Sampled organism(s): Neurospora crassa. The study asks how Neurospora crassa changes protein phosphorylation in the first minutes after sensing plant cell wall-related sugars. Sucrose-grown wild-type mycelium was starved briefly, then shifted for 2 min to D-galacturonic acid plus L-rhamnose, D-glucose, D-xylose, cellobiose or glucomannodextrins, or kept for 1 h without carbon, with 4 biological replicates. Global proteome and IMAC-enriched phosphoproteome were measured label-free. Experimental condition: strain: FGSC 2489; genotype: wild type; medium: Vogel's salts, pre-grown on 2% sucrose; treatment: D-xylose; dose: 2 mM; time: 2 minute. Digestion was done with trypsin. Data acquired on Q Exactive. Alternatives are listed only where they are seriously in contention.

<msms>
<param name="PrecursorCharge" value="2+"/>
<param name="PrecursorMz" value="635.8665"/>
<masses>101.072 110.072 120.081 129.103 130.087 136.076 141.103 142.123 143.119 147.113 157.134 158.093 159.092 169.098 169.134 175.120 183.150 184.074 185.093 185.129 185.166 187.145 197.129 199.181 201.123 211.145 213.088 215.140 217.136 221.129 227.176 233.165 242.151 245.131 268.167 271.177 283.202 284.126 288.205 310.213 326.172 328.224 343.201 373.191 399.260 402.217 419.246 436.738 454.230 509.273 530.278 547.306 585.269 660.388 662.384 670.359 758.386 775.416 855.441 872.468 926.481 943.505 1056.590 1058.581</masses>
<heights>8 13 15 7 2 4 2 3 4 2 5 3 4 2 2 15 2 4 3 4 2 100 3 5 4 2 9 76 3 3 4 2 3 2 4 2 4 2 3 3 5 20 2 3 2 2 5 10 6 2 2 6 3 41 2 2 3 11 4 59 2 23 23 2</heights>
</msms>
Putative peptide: TLLAPDLQMLR
Reliability: 99%
Competing matches: -
Formula: C56H99N15O16S; Cleavages seen: 9 of 10; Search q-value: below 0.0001; Source protein: Nucleolar protein 2 (NCU02511, Q7SHV1); Position in protein: 251-261; Stretches of unproven order: T1-L2
Peak annotations: 175.120 is y1, 288.205 is y2, 419.246 is y3, 547.306 is y4, 660.388 is y5, 775.416 is y6, 872.468 is y7, 436.738 is y7^2, 943.505 is y8, 1056.590 is y9, 215.140 is b2, 328.224 is b3, 399.260 is b4, 158.093 is y1-NH3, 271.177 is y2-NH3, 402.217 is y3-NH3, 530.278 is y4-NH3, 758.386 is y6-NH3, 855.441 is y7-NH3, 926.481 is y8-NH3, 197.129 is b2-H2O, 310.213 is b3-H2O, 187.145 is a2, 141.103 is internal AP-CO, 157.134 is internal LA-CO, 169.098 is internal AP, 185.093 is internal PD-CO, 185.129 is internal LA, 199.181 is internal LL-CO, 213.088 is internal PD, 217.136 is internal ML-CO, 227.176 is internal LL, 242.151 is internal LQ, 245.131 is internal ML, 284.126 is internal APD, 326.172 is internal PDL, 373.191 is internal LQM, 454.230 is internal PDLQ, 585.269 is internal PDLQM, 101.072 is Q immonium